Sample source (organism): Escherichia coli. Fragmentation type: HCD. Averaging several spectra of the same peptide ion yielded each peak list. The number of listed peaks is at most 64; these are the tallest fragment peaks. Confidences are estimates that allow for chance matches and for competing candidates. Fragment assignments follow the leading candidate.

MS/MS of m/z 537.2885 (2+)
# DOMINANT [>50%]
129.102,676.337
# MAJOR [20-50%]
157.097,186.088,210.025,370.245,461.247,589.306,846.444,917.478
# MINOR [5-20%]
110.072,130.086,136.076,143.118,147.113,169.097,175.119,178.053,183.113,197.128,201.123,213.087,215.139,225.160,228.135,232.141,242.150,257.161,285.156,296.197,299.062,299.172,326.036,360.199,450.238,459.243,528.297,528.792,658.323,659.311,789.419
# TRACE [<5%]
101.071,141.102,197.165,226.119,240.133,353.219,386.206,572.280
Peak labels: immonium Q = 101.071, a2 = 129.102, b2 = 157.097, y1 = 175.119, internal LS-H2O = 183.113, internal GAG = 186.088, internal LS = 201.123, b3 = 228.135, y2 = 232.141, internal AGL = 242.150, a4 = 257.161, b4 = 285.156, y4 = 360.199, y8-H2O++ = 386.206, y10-H2O++ = 450.238, y10++ = 459.243, y5 = 461.247, y6-NH3 = 572.280, y6 = 589.306, y7-H2O = 658.323, y7-NH3 = 659.311, y7 = 676.337, y8 = 789.419, y9 = 846.444, y10 = 917.478
Best match: GVAGLSQTGAGR
Estimated probability: 0.99
Not ruled out: nothing close
Share of listed intensity explained: 68%
Bond coverage: 9 of 11